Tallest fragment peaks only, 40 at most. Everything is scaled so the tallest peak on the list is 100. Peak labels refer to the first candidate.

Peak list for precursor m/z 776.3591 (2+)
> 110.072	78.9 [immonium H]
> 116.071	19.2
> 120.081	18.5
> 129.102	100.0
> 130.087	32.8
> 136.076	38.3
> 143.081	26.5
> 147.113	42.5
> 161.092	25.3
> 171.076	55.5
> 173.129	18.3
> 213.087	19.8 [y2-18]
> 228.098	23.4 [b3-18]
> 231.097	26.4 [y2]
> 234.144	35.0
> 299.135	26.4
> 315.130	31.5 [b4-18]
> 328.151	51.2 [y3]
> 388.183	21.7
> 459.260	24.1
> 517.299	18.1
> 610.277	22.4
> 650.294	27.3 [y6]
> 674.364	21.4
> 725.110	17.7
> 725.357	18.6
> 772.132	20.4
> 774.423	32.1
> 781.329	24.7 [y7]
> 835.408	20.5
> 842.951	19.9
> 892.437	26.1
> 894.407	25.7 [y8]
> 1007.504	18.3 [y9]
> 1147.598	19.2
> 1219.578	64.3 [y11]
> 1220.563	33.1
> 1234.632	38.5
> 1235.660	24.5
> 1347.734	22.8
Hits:
  GSTSPDLLMHQGPPD (confidence 99%)
Formula: C65H102N18O24S
Calculated mass: 1550.7035 Da
Error: +0.1 ppm
Share of listed intensity explained: 32%
Backbone bonds with an ion: 7 of 14
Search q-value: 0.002
Cleavage: one end was not made by the enzyme
Order not shown by the fragments: G1-S4, P5-D6, H10-G12, P14-D15

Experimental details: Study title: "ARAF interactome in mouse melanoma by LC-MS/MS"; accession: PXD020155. Taxonomy: Mus musculus. Conditions of this sample: strain: NRAS-mutated mouse melanoma cells; material: cultured melanoma cells; medium: HAM F-12 with 10% fetal bovine serum; extract: anti-ARAF immunoprecipitation, on-bead tryptic digest. The protein sample was treated with trypsin for digestion. Spectra were recorded on Q Exactive HF-X using HCD fragmentation.